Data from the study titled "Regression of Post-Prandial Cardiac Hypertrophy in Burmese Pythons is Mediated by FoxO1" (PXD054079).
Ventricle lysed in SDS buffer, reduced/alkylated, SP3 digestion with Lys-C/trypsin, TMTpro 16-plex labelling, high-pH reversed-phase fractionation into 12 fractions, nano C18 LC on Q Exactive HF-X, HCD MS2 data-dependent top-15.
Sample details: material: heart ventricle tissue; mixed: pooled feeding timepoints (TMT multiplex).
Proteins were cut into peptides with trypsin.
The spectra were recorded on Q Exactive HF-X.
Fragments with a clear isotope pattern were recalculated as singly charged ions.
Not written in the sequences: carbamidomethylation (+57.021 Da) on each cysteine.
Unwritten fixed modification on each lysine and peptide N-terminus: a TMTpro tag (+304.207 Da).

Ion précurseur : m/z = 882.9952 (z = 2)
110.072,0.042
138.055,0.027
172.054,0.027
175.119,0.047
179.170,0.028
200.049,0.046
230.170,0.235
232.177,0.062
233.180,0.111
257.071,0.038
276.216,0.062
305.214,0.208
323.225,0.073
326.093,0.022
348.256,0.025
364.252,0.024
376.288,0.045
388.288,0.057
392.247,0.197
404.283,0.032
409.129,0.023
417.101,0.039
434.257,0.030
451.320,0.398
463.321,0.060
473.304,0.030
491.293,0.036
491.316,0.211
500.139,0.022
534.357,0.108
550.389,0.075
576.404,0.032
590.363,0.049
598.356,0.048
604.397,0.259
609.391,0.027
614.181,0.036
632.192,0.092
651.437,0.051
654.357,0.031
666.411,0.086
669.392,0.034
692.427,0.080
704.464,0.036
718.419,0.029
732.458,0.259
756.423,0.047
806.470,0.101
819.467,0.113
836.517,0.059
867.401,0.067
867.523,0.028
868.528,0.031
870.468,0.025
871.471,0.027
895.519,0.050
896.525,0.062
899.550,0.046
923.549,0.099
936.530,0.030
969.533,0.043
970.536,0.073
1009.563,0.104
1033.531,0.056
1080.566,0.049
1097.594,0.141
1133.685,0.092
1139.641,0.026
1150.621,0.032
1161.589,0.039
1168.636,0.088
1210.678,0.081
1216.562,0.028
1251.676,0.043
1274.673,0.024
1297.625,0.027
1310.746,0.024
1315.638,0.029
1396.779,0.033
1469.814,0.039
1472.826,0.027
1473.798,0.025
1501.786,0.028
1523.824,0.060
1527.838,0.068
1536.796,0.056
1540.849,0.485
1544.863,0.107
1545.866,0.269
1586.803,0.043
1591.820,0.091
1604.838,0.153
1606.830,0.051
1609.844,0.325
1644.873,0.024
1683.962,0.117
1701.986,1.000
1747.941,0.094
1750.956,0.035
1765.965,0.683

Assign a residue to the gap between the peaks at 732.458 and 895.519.
The match is tyrosine (Y): gap 163.061, residue mass 163.063.

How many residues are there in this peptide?
It contains 10 residues.

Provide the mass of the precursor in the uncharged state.
Take the m/z, subtract 1.00728, multiply what remains by 2, and you get 1763.976 Da.

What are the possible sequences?
SVLQYNSAM(+15.99)K
Match confidence: high, 99%

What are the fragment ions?
305.21: intact tag, 364.25: a1, 392.25: b1, 451.32: y1, 463.32: a2, 473.30: b2-H2O, 491.32: b2, 534.36: y2-CH4SO, 576.40: a3, 598.36: y2, 604.40: b3, 669.39: y3, 692.43: y4-CH4SO, 704.46: a4, 732.46: b4, 756.42: y4, 806.47: y5-CH4SO, 867.52: a5, 868.53: a5 isotope, 870.47: y5, 871.47: y5 isotope, 895.52: b5, 969.53: y6-CH4SO, 1009.56: b6, 1033.53: y6, 1097.59: y7-CH4SO, 1161.59: y7, 1210.68: y8-CH4SO, 1274.67: y8

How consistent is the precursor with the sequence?
Calc. m/z 882.9941, error +1.2 ppm.

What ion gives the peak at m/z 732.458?
It is b4 at m/z 732.458: the first 4 residues (SVLQ), charge 1+.